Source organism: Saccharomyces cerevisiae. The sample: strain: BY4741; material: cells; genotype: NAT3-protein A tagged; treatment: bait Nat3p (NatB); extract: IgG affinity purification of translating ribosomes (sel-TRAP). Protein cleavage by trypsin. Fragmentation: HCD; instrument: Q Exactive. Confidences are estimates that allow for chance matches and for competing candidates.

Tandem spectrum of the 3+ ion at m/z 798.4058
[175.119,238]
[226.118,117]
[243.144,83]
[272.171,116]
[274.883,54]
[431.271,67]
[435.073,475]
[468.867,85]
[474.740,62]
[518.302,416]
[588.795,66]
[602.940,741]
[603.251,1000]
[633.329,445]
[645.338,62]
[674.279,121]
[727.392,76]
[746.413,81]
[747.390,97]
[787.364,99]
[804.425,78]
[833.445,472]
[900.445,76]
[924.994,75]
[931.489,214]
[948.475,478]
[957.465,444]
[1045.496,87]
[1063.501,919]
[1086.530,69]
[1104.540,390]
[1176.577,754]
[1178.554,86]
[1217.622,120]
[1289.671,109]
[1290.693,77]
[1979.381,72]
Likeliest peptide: [+42.0106]-MNKEELLGFLLDDSIDSQKR
Confidence: secure
Alternatives: none found
Modifications: acetylation on the N-terminus | Chemical formula: C103H169N27O36S | Bonds covered: 15 of 19 | From protein: Uncharacterized protein YKL023W (YKL023W, P36103) | Protein's organism: Saccharomyces cerevisiae | Precursor neutral mass: 2392.196 Da | Residues whose order the peaks leave open: M1-E4, Q18-K19
Explained peaks:
[175.119,238] <y1+>
[226.118,117] <n/a>
[243.144,83] <int. NK>
[272.171,116] <n/a>
[274.883,54] <n/a>
[431.271,67] <y3+>
[435.073,475] <n/a>
[468.867,85] <n/a>
[474.740,62] <y8++>
[518.302,416] <y4+>
[588.795,66] <y10++>
[602.940,741] <n/a>
[603.251,1000] <n/a>
[633.329,445] <y5+>
[645.338,62] <y11++>
[674.279,121] <b5+>
[727.392,76] <n/a>
[746.413,81] <y6+>
[747.390,97] <y13++>
[787.364,99] <b6+>
[804.425,78] <n/a>
[833.445,472] <y7+>
[900.445,76] <b7+>
[924.994,75] <y16++>
[931.489,214] <n/a>
[948.475,478] <y8+>
[957.465,444] <b8+>
[1045.496,87] <y9-H2O+>
[1063.501,919] <y9+>
[1086.530,69] <b9-H2O+>
[1104.540,390] <b9+>
[1176.577,754] <y10+>
[1178.554,86] <n/a>
[1217.622,120] <b10+>
[1289.671,109] <y11+>
[1290.693,77] <n/a>
[1979.381,72] <n/a>